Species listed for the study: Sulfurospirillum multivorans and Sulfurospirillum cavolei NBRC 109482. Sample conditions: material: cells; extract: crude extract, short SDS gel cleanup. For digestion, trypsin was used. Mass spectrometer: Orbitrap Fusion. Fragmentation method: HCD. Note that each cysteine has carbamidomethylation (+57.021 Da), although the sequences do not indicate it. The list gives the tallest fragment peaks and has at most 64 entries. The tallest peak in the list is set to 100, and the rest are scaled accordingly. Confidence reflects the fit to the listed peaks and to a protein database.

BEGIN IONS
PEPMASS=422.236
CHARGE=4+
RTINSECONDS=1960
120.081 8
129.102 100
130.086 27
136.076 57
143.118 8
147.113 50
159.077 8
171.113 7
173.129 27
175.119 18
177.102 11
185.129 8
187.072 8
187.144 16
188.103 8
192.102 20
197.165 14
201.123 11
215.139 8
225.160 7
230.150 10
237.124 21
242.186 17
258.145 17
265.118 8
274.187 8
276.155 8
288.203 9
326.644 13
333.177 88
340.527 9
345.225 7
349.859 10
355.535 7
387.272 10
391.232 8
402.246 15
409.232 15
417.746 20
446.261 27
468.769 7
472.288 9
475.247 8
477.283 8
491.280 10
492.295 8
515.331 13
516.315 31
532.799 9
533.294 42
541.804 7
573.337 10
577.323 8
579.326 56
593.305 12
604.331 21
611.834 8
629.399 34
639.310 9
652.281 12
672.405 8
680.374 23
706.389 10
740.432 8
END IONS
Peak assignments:
- y1-H2O, 129.102
- y3, 333.177
- y1, 147.113
- y5, 533.294
- y4, 446.261
- y1-NH3, 130.086
- y6, 604.331
- b7++, 417.746
- b2, 242.186
- y2-H2O, 258.145
- b7-NH3++, 409.232
- b8++, 491.280
- b9-H2O++, 532.799
- b10++, 577.323
- y2, 276.155
- Imm-F, 120.081
- b11-H2O++, 611.834
- b9++, 541.804
- b2-NH3, 225.160
ID: KLTKPEHFTASIGEK (confidence 99%)
Mods: none | Calculated monoisotopic mass: 1684.9148 Da | Matched intensity: 44% | Cleavages seen: 9 of 14 | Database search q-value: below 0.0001 | Source protein: Ribosome maturation factor RimP (rimP, A0AA86AJC7) | Position in protein: 80-94 | Protein's organism: Sulfurospirillum multivorans | Observed mass: 1684.915 Da